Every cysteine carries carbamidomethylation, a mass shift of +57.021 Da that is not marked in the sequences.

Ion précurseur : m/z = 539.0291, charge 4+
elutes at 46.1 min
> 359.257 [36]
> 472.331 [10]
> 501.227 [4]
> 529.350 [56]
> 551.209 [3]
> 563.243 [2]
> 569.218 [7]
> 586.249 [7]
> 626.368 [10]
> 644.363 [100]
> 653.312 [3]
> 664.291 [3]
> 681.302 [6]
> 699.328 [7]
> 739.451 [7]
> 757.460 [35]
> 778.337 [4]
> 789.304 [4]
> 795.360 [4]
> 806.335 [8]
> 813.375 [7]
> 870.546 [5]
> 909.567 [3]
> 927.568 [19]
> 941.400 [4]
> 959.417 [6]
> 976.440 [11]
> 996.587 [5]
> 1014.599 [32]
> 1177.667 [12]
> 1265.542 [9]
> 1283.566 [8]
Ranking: {"GINEDGINYYSGLIDGLIAR": "99%"}
Mods: none
Error: +3.4 ppm
Share of listed intensity explained: 59%
Cleavages seen: 10 of 19
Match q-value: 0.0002
Ions assigned:
> 359.257 [36] (unknown)
> 472.331 [10] (y4)
> 501.227 [4] (unknown)
> 529.350 [56] (y5)
> 551.209 [3] (unknown)
> 563.243 [2] (unknown)
> 569.218 [7] (b6-NH3)
> 586.249 [7] (b6)
> 626.368 [10] (y6-H2O)
> 644.363 [100] (unknown)
> 653.312 [3] (unknown)
> 664.291 [3] (unknown)
> 681.302 [6] (unknown)
> 699.328 [7] (b7)
> 739.451 [7] (y7-H2O)
> 757.460 [35] (y7)
> 778.337 [4] (unknown)
> 789.304 [4] (unknown)
> 795.360 [4] (b8-H2O)
> 806.335 [8] (unknown)
> 813.375 [7] (b8)
> 870.546 [5] (y8)
> 909.567 [3] (y9-H2O)
> 927.568 [19] (y9)
> 941.400 [4] (unknown)
> 959.417 [6] (b9-NH3)
> 976.440 [11] (b9)
> 996.587 [5] (y10-H2O)
> 1014.599 [32] (y10)
> 1177.667 [12] (y11)
> 1265.542 [9] (b12-H2O)
> 1283.566 [8] (b12)

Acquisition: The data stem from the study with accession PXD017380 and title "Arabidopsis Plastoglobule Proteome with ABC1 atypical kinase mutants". This one is from Arabidopsis thaliana. Sample conditions: strain: Col-0; time: 2.5 weeks growth; medium: soil, 16 hour photoperiod. Proteins were proteolysed with trypsin. What were the spectra measured on? Q Exactive.